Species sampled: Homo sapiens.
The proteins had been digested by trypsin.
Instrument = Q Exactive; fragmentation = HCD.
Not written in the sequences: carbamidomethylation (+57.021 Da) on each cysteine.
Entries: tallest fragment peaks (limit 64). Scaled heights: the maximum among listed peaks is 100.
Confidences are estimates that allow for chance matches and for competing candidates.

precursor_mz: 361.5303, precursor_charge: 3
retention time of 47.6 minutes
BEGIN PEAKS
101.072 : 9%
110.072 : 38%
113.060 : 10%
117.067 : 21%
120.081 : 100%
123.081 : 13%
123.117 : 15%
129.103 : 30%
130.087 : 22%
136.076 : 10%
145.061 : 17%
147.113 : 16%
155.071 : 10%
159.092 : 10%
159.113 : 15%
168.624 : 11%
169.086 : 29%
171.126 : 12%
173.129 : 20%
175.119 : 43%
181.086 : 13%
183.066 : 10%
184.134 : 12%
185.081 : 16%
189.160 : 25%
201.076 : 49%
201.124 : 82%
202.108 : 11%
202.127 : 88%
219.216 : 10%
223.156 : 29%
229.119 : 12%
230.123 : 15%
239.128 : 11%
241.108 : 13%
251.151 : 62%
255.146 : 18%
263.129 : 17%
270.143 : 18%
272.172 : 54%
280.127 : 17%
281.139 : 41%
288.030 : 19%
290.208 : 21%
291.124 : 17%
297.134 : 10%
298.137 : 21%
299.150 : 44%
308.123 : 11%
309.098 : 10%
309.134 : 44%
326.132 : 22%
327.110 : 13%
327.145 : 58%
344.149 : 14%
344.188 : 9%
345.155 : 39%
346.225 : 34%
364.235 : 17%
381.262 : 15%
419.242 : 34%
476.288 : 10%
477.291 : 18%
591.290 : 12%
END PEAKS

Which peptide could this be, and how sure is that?
HLLQGDFPR, confident, 98%

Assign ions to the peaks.
F immonium 120.081; b2 251.151; y2 272.172; y1 175.119; H immonium 110.072; b3-H2O 346.225; y3 419.242; a2 223.156; y2-NH3 255.146; b3 364.235; y5 591.290; Q immonium 101.072

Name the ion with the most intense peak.
Peak m/z 120.081 -> F immonium: the immonium ion of phenylalanine.

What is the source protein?
Lysocardiolipin acyltransferase 1 (LCLAT1, Q6UWP7), residues 271 to 279.

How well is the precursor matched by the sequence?
We calculate m/z 361.5296, so the error is +2.0 ppm.

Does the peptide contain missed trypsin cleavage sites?
None were missed.